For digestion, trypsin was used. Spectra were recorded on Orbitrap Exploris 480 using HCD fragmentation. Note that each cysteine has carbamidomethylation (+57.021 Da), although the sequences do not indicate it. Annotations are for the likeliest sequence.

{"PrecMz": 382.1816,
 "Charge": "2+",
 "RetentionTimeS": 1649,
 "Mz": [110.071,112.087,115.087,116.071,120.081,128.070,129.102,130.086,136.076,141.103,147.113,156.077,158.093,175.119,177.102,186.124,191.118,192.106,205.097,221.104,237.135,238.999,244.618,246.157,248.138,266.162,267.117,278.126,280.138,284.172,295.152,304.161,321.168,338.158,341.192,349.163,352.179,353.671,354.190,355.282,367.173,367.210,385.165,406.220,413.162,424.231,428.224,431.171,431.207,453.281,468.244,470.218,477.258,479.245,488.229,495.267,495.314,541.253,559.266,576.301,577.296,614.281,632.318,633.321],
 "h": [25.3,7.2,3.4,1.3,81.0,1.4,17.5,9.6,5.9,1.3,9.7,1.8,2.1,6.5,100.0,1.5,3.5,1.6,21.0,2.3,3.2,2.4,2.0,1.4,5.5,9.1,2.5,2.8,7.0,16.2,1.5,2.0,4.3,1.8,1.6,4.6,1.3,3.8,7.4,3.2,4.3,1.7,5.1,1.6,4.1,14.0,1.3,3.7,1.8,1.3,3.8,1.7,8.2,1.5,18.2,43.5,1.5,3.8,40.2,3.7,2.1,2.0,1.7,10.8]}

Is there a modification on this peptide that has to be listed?
Yes, it bears oxidation on M5.

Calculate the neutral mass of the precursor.
762.349 Da [(m/z − 1.00728) × 2].

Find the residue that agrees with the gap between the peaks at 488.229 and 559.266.
Gap: 71.037 | Match: alanine (A) | Residue mass: 71.037

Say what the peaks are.
177.102 is a2, 120.081 is Imm-F, 495.267 is y5-CH4SO, 559.266 is y5, 110.071 is Imm-H, 205.097 is b2, 488.229 is y4, 129.102 is y1-H2O, 284.172 is y2, 424.231 is y4-CH4SO, 147.113 is y1, 130.086 is y1-NH3, 266.162 is y2-H2O, 280.138 is y5++, 248.138 is a3, 413.162 is int(AGM(ox)H), 353.671 is y6++, 244.618 is y4++, 431.207 is y3, 367.210 is y3-CH4SO, 470.218 is y4-H2O

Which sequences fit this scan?
GFAGM(ox)HK [0.99]